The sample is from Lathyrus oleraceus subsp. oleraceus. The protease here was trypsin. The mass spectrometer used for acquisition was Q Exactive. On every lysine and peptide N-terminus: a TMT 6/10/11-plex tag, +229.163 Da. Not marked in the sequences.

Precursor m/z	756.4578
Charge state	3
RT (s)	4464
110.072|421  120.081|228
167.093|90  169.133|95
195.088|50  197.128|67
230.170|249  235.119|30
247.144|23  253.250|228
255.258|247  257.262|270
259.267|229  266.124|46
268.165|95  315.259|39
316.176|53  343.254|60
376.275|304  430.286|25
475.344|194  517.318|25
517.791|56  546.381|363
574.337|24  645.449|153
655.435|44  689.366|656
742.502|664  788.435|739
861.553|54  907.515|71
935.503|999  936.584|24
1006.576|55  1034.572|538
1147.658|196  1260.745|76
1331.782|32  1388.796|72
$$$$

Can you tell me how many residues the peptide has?
Length: 18 residues.

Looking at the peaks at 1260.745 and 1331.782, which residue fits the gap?
Gap: 71.037 | Match: alanine (A) | Residue mass: 71.037

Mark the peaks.
376.275,y1
475.344,y2
546.381,y3
645.449,y4
742.502,y5
936.584,y7
343.254,b1
430.286,b2
517.318,b3
574.337,b4
689.366,b5
788.435,b6
935.503,b7
1034.572,b8
1147.658,b9
1260.745,b10
1331.782,b11
1388.796,b12
315.259,a1
1006.576,a8
167.093,int GH-CO
169.133,int PV-CO
195.088,int GH
197.128,int PV
235.119,int HP
247.144,int VF
266.124,int AGH
268.165,int PVA
110.072,immonium H
120.081,immonium F
230.170,tag ion

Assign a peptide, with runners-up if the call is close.
LSSGDVFVILAGHPVAVK
How sure: near certain, 99%
Runners-up: none in contention

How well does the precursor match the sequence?
With a calculated m/z of 756.4558, the error comes to +2.7 ppm.